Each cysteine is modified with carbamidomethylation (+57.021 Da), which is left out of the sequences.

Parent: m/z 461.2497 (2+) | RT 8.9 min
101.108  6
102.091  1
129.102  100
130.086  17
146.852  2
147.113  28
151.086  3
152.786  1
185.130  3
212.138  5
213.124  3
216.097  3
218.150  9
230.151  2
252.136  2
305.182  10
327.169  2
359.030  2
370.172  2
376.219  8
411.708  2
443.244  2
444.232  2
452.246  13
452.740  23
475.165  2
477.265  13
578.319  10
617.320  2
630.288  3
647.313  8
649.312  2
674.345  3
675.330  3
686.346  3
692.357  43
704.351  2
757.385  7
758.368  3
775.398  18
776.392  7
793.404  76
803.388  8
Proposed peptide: KTNTTASAK
Probability correct: 90%
Mods: none; Monoisotopic mass: 920.4927 Da; Explained intensity: 91%; Organism: Homo sapiens; Precursor neutral mass: 920.485 Da
Matched peaks:
129.102,y1-H2O
793.404,y8
692.357,y7
147.113,y1
452.740,precursor-NH3²⁺
775.398,b8
130.086,y1-NH3
452.246,precursor-H2O²⁺
477.265,y5
305.182,y3
578.319,y6
218.150,y2
376.219,y4
757.385,b8-H2O
776.392,y8-NH3
101.108,a1
212.138,b2-H2O
686.346,b7-H2O
213.124,b2-NH3
675.330,y7-NH3
216.097,int. TN
758.368,b8-NH3
674.345,y7-H2O
704.351,b7
327.169,b3-NH3
230.151,b2
617.320,b6

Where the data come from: Species sampled: Homo sapiens. Conditions of this sample: material: cell line; strain: PEO1. Proteolysis: trypsin. Acquired with HCD fragmentation.